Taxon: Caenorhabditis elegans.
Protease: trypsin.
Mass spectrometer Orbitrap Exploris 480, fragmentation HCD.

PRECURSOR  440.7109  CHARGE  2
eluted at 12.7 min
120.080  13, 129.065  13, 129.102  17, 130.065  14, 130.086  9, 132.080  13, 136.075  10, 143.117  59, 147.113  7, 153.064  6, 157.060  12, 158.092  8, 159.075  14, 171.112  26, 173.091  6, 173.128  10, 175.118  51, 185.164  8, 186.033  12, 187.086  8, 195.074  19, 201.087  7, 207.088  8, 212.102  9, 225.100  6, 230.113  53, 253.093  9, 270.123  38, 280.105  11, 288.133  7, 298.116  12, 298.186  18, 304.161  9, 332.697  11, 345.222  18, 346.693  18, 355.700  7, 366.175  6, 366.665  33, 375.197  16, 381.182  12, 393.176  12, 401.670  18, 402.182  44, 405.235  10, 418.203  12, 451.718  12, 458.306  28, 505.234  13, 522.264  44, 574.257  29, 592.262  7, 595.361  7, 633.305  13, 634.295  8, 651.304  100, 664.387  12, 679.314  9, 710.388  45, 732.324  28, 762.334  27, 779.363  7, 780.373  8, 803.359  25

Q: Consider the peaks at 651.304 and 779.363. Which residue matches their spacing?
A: Gap: 128.059 | Match: glutamine (Q) | Residue mass: 128.059

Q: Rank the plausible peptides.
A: TQEFAER, 99%

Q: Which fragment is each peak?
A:
- 120.080: F immonium
- 158.092: y1-NH3
- 175.118: y1
- 212.102: b2-H2O
- 230.113: b2
- 304.161: y2
- 375.197: y3
- 381.182: y6-H2O++
- 505.234: y4-NH3
- 522.264: y4
- 651.304: y5
- 762.334: y6-NH3
- 779.363: y6

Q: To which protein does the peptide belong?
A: Calponin-homology (CH) domain-containing protein (fln-2, D0VWL6), residues 1315 to 1321.